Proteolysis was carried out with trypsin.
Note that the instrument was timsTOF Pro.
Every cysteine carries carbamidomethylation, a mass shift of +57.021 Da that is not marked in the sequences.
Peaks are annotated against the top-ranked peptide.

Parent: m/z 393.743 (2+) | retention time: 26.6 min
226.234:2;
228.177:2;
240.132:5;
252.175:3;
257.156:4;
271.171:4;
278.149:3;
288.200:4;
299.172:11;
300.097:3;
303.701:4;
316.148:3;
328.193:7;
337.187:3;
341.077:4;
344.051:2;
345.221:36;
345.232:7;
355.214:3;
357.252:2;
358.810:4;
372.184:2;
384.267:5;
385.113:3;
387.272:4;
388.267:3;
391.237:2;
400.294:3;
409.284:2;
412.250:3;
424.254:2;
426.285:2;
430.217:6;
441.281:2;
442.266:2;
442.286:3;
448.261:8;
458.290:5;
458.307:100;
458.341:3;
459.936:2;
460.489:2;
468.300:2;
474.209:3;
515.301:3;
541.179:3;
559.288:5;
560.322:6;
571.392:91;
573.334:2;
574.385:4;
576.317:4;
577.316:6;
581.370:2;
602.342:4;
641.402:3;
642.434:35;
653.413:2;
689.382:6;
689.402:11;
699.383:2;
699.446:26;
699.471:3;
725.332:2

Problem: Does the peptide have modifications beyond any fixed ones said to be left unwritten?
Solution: None to report.

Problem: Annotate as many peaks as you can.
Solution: 345.221: y3; 458.307: y4; 571.392: y5; 642.434: y6; 699.446: y7; 442.266: b5; 257.156: y2-NH3; 328.193: y3-NH3; 441.281: y4-NH3; 424.254: b5-H2O

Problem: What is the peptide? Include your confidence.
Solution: SGALLAVR
Reliability: 99%

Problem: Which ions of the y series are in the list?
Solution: y3, y4, y5, y6 and y7.

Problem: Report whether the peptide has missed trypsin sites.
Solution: No site was missed.